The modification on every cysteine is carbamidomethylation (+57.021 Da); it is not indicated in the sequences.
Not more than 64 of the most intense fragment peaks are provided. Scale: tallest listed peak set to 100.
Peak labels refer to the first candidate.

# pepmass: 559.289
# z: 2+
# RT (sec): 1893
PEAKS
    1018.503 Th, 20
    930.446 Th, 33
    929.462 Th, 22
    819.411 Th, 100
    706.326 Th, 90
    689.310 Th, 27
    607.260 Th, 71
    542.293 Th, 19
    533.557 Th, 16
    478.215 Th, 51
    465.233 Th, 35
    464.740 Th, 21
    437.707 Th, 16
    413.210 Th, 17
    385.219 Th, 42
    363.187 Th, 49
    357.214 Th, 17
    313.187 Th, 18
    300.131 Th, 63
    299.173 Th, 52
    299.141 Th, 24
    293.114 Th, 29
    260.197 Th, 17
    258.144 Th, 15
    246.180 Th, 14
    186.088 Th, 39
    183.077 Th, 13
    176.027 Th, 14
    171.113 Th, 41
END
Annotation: y7 (819.41), y6 (706.33), y5 (607.26), b3 (299.17), y4 (478.22), y3 (363.19), b2 (171.11), y8-18(2+) (465.23), y8-17 (930.45), y8-18 (929.46), y9 (1018.50), internal AQL (313.19), y2-18 (258.14)
Best match: VAQLVEN[+0.9840]SEK, firm, 99%
Modified residues: deamidation on N7 | Chemical formula: C47H80N12O19 | Explained intensity: 61% | From protein: Isoleucine--tRNA ligase (ileS, O66651) | Location: 512-521 | Observed mass: 1116.563 Da | Residues the ladder does not order: S8-K10

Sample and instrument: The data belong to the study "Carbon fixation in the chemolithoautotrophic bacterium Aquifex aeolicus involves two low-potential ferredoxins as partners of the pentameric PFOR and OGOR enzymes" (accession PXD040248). The sample was sourced from Aquifex aeolicus. Sample conditions: strain: VF5; material: cells; medium: SME mineral medium with thiosulfate under H2/CO2; time: late exponential phase; extract: total protein extract (5% SDS), S-Trap digestion. Protease for the digest: trypsin. Peptides were fragmented with HCD and the spectra were recorded on Q Exactive.